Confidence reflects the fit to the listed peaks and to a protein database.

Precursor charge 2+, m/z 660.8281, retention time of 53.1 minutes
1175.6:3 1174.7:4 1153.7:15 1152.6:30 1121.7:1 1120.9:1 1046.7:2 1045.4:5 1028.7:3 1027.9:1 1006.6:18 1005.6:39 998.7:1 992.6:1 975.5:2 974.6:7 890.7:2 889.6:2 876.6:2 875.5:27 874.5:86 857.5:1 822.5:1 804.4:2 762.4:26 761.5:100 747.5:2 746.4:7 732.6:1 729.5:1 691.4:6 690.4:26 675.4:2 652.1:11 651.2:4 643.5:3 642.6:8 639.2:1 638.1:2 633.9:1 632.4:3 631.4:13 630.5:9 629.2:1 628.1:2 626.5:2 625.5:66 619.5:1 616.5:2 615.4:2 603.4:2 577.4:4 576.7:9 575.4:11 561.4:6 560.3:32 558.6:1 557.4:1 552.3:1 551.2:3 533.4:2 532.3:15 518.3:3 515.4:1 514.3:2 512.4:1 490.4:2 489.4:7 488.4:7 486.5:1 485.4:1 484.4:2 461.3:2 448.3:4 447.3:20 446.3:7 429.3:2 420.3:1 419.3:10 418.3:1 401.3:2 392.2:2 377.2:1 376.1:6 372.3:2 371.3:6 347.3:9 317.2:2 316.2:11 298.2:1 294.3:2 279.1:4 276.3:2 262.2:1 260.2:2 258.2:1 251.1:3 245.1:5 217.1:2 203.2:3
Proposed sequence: APFMIADEVAEK - confident
Chemical formula: C59H93N13O19S
Calculated monoisotopic mass: 1319.6431 Da
Precursor error: -1.1 ppm
Share of listed intensity explained: 79%
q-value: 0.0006
Fragment annotation: b3 316.2 | y3 347.3 | a4 419.3 | y4 446.3 | b4 447.3 | b4 iso1 448.3 | a5 532.3 | b5 560.3 | b5 iso1 561.4 | y5 575.4 | y11++ 625.5 | b6 631.4 | b6 iso1 632.4 | precursor-H2O++ 652.1 | y6 690.4 | y6 iso1 691.4 | b7 746.4 | b7 iso1 747.5 | y7 761.5 | y7 iso1 762.4 | y8 874.5 | b8 875.5 | b8 iso1 876.6 | b9 974.6 | b9 iso1 975.5 | y9 1005.6 | y9 iso1 1006.6 | b10 1045.4 | y10 1152.6 | y10 iso1 1153.7 | b11 1174.7 | b11 iso1 1175.6

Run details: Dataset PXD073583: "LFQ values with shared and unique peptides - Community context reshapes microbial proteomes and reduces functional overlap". Recorded for this sample: medium: YCFA medium. Proteolytic enzyme: trypsin. Precursors were fragmented using CID. Fragment masses are of low resolution, good to about 0.5 m/z.